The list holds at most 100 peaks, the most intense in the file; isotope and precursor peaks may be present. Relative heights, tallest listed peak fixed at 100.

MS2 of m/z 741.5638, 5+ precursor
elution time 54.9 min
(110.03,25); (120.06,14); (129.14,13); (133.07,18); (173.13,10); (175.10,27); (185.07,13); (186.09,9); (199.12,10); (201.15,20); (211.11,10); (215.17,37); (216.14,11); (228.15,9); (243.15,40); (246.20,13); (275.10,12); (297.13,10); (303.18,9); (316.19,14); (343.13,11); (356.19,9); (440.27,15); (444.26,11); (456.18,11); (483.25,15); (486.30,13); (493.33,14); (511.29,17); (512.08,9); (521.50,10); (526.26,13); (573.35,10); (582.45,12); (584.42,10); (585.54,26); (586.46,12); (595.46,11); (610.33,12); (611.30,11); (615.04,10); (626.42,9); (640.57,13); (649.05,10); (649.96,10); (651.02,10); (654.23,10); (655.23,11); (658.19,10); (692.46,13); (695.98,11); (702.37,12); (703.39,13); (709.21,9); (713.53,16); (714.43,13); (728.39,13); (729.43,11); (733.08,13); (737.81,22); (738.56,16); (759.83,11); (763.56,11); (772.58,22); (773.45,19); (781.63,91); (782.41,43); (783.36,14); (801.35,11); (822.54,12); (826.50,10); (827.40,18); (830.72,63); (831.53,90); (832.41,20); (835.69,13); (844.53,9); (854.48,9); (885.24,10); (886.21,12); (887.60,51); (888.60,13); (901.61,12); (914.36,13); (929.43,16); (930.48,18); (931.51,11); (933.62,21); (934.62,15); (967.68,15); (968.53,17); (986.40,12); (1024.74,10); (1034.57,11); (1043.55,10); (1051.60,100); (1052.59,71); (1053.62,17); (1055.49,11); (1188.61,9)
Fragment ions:
y1: 175.10
y2: 303.18
y3: 440.27
y4: 626.42
y5: 713.53
y6: 826.50
y8: 1051.60
y9: 1188.61
y13^2: 781.63
y15^2: 887.60
y16^2: 967.68
y17^2: 1024.74
b2: 243.15
b7: 728.39
b8: 827.40
b9: 914.36
b10: 1043.55
b12^2: 615.04
b17^2: 886.21
a2: 215.17
imm H: 110.03
y8 iso1: 1052.59
Peptide: IESSSSHVSEGQSLDLNC[Carbamidomethyl]LVSGQTHPQISWHKR
Est. probability: 0.99
Next best: nothing close
Modified residues: carbamidomethylation on C18 | Error: +0.5 ppm | Cleavages seen: 18 of 32 | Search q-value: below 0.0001 | From protein: Basement membrane-specific heparan sulfate proteoglycan core protein (Hspg2, E9PZ16) | Position in protein: 2439-2471 | Organism: Mus musculus | Stretches of unproven order: I1-E2, S3-H7, G11-Q12, S13-L16, L19-V20, S21-T24, P26-Q27

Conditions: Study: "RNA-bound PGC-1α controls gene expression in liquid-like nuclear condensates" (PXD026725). Biological source: Mus musculus. Proteolysis was carried out with trypsin. MS2 resolution: low (0.5 m/z tolerance).